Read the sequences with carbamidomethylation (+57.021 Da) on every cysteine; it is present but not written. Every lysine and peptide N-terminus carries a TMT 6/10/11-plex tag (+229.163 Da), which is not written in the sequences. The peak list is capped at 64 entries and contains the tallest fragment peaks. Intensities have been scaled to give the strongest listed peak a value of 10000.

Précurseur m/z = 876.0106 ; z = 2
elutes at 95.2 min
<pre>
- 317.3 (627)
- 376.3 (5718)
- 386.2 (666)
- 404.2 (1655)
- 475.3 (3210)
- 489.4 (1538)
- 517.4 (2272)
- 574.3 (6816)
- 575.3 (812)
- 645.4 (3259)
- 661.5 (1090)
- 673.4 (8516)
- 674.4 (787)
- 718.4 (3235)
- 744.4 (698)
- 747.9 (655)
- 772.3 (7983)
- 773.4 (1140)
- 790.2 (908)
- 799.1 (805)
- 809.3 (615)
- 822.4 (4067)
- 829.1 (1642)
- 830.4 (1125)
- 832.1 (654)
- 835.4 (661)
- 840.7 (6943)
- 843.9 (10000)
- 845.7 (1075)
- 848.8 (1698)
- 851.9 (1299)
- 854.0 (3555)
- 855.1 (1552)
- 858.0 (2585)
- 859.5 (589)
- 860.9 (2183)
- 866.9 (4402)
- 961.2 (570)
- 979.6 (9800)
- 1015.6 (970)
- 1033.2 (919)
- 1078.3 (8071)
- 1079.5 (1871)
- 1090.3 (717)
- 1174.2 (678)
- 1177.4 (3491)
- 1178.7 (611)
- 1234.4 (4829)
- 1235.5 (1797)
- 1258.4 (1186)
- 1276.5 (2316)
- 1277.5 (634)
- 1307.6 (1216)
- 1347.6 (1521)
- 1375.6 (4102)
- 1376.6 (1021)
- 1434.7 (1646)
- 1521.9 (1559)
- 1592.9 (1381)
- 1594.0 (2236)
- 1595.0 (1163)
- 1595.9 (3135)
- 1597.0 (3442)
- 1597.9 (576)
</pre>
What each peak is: [(376.3, "y1"), (475.3, "y2"), (661.5, "y4"), (718.4, "y5"), (979.6, "y7"), (1078.3, "y8"), (1234.4, "y10"), (1347.6, "y11"), (1434.7, "y12"), (317.3, "b1"), (404.2, "b2"), (517.4, "b3"), (673.4, "b5"), (772.3, "b6"), (1033.2, "b8"), (1090.3, "b9"), (1276.5, "b11"), (1375.6, "b12"), (961.2, "y7-H2O"), (386.2, "b2-H2O"), (1015.6, "b8-H2O"), (1258.4, "b11-H2O"), (489.4, "a3"), (744.4, "a6"), (574.3, "y3 or b4"), (1177.4, "b10 or y9"), (866.9, "parent-H2O^2"), (773.4, "b6 M+1"), (1079.5, "y8 M+1"), (1235.5, "y10 M+1"), (1277.5, "b11 M+1"), (1376.6, "b12 M+1")]
Putative peptide: SSLGVVTCGSVVK
Conf.: 0.99
Formula: C70[13C]8H137N17[15N]2O23S | Monoisotopic mass: 1750.0065 Da | Precursor mass error: +0.1 ppm | Bonds covered: 9 of 12 | Protein's organism: Homo sapiens | Observed mass: 1750.007 Da | Cleavage: one end was not made by the enzyme | Residues the ladder does not order: G4-V5, T7-C8, S10-V11

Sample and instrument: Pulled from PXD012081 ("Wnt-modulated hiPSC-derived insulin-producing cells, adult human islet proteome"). The analysed material came from Homo sapiens. The study tests whether modulating Wnt signalling (WNT3A, WNT4, WNT5A, WNT5B, WNT5A plus WNT5B, or the tankyrase inhibitor G007-LK) helps hiPSC-derived stage 7 insulin-producing cells mature toward adult human islets. Cells from three hiPSC lines at stages S6, S7 day 7, S7 day 14 and Wnt-modulated S7 cells, together with pooled adult human islets, were compared by TMT 11-plex global proteomics. Each LC-MS run is one basic-pH fraction of a multiplexed pool, so each run holds all conditions. The protease used was trypsin. For these measurements the instrument was Orbitrap Fusion and fragmentation was done by CID. Expect fragment mass errors of up to 0.5 m/z.